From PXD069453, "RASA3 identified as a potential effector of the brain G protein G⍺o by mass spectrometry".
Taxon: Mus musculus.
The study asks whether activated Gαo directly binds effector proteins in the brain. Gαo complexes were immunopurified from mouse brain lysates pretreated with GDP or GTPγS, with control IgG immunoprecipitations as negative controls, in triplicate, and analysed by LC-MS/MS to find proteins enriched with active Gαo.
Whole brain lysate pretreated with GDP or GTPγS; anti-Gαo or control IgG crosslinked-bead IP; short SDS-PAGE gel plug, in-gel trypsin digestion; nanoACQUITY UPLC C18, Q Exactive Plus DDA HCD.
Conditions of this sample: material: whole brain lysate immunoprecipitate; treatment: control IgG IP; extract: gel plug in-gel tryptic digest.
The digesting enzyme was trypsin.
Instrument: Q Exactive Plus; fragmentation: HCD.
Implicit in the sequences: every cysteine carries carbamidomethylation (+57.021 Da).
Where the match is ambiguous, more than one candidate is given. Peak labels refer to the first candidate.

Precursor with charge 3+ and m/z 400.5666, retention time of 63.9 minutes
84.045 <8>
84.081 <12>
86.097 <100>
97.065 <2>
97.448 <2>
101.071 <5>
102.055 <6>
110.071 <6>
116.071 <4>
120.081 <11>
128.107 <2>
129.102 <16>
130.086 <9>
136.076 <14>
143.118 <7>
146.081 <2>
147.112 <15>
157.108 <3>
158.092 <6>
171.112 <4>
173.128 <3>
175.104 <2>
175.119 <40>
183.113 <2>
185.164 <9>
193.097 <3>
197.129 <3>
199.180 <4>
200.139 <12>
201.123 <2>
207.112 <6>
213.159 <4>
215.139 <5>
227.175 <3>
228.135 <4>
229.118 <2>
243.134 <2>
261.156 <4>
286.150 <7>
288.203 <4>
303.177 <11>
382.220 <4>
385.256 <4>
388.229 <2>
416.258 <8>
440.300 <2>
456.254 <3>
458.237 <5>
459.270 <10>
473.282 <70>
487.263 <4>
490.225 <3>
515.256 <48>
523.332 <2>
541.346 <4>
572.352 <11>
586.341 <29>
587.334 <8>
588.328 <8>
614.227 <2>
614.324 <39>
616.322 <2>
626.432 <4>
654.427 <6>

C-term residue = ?
Arginine, R.

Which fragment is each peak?
y1 175.119
y2 303.177
y3 416.258
y4 473.282
b4 458.237
b5 515.256
b6 614.324
y1-H2O 157.108
y1-NH3 158.092
y2-NH3 286.150
y4-NH3 456.254
a5 487.263
internal LG-CO 143.118
internal LG 171.112
internal VL-CO 185.164
internal VL 213.159
imm(E-H2O) 84.045
imm(L/I) 86.097
imm(Q) 101.071
imm(E) 102.055

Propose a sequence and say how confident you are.
RATEGVLGLQR
Confidence in the match: near certain
Not ruled out: nothing close

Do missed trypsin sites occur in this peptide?
1, namely after R1.

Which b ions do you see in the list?
b4, b5 and b6.